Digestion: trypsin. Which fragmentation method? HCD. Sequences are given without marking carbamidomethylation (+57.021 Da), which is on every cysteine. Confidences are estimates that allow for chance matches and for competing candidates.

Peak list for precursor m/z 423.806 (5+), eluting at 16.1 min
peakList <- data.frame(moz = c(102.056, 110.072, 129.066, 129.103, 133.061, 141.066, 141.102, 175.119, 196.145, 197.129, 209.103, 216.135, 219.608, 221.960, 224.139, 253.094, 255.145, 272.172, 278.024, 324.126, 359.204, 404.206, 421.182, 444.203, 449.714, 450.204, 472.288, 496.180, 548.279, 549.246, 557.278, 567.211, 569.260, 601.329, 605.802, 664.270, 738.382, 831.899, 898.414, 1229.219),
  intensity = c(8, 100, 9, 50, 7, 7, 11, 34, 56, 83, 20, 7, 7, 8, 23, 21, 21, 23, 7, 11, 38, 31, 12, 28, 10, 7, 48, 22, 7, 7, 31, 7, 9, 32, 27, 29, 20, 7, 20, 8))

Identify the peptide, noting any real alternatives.
#1 QLPAHDQDPSKCHELSPR, almost certain, 99%

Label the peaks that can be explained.
175.12,y1
272.17,y2
359.20,y3
472.29,y4
601.33,y5
738.38,y6
898.41,y7
449.71,y7 2+
557.28,y9 2+
605.80,y10 2+
404.21,y10 3+
569.26,y14 3+
255.15,y2-NH3
548.28,y9-H2O 2+
224.14,b2-H2O
444.20,b8-H2O 2+
209.10,internal-AH
216.14,internal-SK
253.09,internal-HD
421.18,internal-PAHD
496.18,internal-HDQD
664.27,internal-PAHDQD
102.06,imm E
110.07,imm H

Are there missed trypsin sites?
1 (after K11).

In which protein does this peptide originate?
Testin (TES, Q9UGI8), residues 153 to 170.

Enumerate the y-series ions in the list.
y1, y2, y3, y4, y5, y6, y7, y9, y10 and y14.